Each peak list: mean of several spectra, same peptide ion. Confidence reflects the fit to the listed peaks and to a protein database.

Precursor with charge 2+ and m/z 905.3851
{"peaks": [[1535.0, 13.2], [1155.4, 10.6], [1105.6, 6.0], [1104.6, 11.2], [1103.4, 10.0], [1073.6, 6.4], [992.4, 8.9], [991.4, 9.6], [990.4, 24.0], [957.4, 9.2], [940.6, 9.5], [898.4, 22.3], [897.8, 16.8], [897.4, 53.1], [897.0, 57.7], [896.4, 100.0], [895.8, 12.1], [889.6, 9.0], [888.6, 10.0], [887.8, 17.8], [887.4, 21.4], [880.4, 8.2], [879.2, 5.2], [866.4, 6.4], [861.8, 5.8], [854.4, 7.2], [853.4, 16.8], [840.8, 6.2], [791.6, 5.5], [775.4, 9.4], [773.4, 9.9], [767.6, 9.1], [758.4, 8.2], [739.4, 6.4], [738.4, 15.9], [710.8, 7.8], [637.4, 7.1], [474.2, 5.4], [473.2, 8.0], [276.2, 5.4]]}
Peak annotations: y2 +TR (276.2) | y5 +TME (637.4) | y6 +T (738.4) | y7 +D (853.4) | y8 +H (990.4) | y9 +I (1103.4) | y12^2+ +TSE (710.8) | y13^2+ +E (775.4) | y14^2+ +M (840.8) | b8 (957.4) | b4-H2O (473.2) | b10-H2O (1155.4) | parent-H2O^2+ (896.4) | y6 isotope (739.4) | y7 isotope (854.4) | y8 isotope (991.4)
Peptide matches:
1) EMETSEIHDTTMETR	confident
Explained intensity: 43%

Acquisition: Organism of origin: Danio rerio. The data were collected using CID fragmentation. Fragments were measured at unit resolution, so match them within 0.5 m/z.